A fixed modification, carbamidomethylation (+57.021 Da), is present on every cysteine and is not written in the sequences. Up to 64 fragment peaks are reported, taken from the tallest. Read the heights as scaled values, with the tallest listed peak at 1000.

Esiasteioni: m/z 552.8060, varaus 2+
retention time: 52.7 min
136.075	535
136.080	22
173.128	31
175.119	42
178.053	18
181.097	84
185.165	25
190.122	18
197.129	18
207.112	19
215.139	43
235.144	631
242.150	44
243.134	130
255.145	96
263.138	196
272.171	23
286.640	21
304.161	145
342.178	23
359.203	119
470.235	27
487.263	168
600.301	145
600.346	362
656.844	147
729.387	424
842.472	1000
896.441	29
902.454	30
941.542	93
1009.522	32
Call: YVLELQSPR 0.99
Modified residues: none | Elemental formula: C50H81N13O15 | Bond coverage: 8 of 8 | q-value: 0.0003 | Source protein: Isoform 2 of PDZ and LIM domain protein 7 (Pdlim7, Q3TJD7-2) | Residues: 160-168 | Residues the ladder does not order: none
Fragment annotation:
immonium Y 136.075
y1 175.119
internal LE-CO 215.139
a2 235.144
internal LQ 242.150
internal LE 243.134
y2-NH3 255.145
b2 263.138
y2 272.171
y3-NH3 342.178
y3 359.203
y4-NH3 470.235
y4 487.263
y5 600.346
y6 729.387
y7 842.472
y8 941.542

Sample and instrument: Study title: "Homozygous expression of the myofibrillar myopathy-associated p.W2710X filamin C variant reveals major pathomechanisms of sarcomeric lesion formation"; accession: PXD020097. The biological material was derived from Mus musculus. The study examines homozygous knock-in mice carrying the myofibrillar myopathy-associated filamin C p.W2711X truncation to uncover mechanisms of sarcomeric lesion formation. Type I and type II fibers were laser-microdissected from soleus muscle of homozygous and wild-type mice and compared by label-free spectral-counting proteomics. Sample details: material: soleus muscle fiber sarcoplasm, laser-microdissected; extract: tryptic digest. Digestion enzyme: trypsin. Spectra were acquired on Q Exactive.